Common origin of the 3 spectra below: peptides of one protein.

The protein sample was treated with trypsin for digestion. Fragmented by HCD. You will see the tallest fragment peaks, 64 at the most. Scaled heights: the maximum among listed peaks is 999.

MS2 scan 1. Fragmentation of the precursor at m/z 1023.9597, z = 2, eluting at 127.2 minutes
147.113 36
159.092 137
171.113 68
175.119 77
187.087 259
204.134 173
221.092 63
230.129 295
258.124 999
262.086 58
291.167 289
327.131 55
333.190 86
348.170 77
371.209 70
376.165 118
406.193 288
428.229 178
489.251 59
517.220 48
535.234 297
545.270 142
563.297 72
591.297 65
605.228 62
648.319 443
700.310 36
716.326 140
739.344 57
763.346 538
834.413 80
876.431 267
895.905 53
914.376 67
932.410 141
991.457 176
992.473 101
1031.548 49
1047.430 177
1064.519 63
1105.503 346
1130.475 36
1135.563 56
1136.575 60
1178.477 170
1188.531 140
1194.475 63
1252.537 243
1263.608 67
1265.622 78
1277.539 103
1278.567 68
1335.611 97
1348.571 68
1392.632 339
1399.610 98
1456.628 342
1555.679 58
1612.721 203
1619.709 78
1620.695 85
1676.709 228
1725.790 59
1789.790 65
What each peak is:
  258.124 b2
  763.346 y7
  648.319 b6
  1105.503 y10
  1456.628 y13
  1392.632 y13-CH4SO
  535.234 y5
  230.129 a2
  291.167 y3
  406.193 y4
  876.431 y8
  1252.537 y11
  1676.709 y15
  1612.721 y15-CH4SO
  428.229 b4
  991.457 y9
  204.134 y2
  1188.531 y11-CH4SO
  159.092 immonium W
  1399.610 b12
  1335.611 y12-CH4SO
  563.297 a5
  371.209 b3
  171.113 internal LG
  1789.790 y16
  591.297 b5
  221.092 internal GY
  1725.790 y16-CH4SO
  262.086 internal M(+15.99)N
  517.220 y5-H2O
  147.113 y1
  700.310 y12++
Possible identities:
  AWLGYGFM(+15.99)NDIDLEDSGK (very high, 99%)

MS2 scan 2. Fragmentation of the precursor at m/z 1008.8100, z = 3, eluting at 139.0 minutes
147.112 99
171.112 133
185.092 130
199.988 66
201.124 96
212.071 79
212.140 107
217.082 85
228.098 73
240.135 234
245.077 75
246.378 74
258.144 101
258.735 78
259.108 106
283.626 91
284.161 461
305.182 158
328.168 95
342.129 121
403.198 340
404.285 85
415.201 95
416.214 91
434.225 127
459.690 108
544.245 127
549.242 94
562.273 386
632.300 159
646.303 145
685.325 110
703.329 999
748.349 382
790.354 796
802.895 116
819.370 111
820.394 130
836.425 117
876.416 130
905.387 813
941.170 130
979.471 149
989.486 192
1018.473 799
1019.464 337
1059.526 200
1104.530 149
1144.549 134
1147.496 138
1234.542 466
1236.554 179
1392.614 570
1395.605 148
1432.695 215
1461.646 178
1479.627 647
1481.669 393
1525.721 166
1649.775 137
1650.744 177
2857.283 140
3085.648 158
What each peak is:
  703.329 y7
  905.387 y9
  1018.473 y10
  790.354 y8
  1479.627 y15
  1392.614 y14
  1234.542 y12
  284.161 b3
  562.273 b5
  748.349 b6
  240.135 internal GIS-H2O
  1432.695 b14
  989.486 b9
  1461.646 y15-H2O
  305.182 y3
  1104.530 b10
  646.303 y6
  1147.496 y11
  1649.775 y17
  171.112 internal GL
  185.092 b2
  876.416 b8
  434.225 y4
  342.129 internal PDE
  819.370 b7
  685.325 y7-H2O
  258.144 internal GIS
  147.112 y1
  201.124 y2-NH3
  415.201 b4
  328.168 internal PVM
  549.242 y5
  416.214 y4-H2O
  217.082 internal SE
  245.077 internal DE
Possible identities:
  SPVMFWAGLDGTLGISGTSELDSGPDESAK (very high, 99%)

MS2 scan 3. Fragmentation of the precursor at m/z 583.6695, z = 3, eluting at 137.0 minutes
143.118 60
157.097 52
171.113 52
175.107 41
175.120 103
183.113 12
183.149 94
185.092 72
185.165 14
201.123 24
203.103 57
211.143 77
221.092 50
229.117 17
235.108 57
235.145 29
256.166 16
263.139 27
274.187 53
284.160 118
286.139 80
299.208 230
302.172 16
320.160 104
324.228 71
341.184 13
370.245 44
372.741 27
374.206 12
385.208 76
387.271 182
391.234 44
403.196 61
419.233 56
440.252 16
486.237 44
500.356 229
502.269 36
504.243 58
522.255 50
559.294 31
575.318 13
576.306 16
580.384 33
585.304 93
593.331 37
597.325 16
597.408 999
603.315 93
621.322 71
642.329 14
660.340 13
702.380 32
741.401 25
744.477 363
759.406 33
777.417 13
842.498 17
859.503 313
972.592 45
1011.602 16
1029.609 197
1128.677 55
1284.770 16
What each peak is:
  597.408 y5
  744.477 y6
  859.503 y7
  299.208 y5++
  500.356 y4
  1029.609 y9
  387.271 y3
  284.160 b3-H2O
  320.160 internal VYG
  175.120 y1
  183.149 internal PI-CO
  603.315 b6-H2O
  286.139 internal GLD
  211.143 internal PI
  385.208 internal VGLD
  185.092 b2-H2O
  324.228 internal PIL
  621.322 b6
  143.118 internal GL-CO
  504.243 b5-H2O
  203.103 b2
  1128.677 y10
  274.187 y2
  157.097 internal GV
  171.113 internal GL
  522.255 b5
  221.092 internal YG
  972.592 y8
  370.245 y3-NH3
  175.107 a2
  593.331 a6
  580.384 y5-NH3
  759.406 b8-H2O
  702.380 b7-H2O
  235.145 internal VY-CO
  372.741 y6++
  263.139 internal VY
  201.123 internal TV
  229.117 internal LD
  1011.602 y9-H2O
  256.166 internal GVV
  1284.770 y12
  302.172 b3
  777.417 b8
  183.113 internal TV-H2O
Possible identities:
  TTVYGVVGLDFPILVR (very high, 99%)

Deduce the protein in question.
Uncharacterized protein (Bd2754, Q6MJM0, Bdellovibrio bacteriovorus).

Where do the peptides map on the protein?
SPVMFWAGLDGTLGISGTSELDSGPDESAK (55-84), TTVYGVVGLDFPILVR (86-101), AWLGYGFMNDIDLEDSGK (102-119).

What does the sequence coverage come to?
The sequence coverage is 64 of 173 residues, equal to 37%.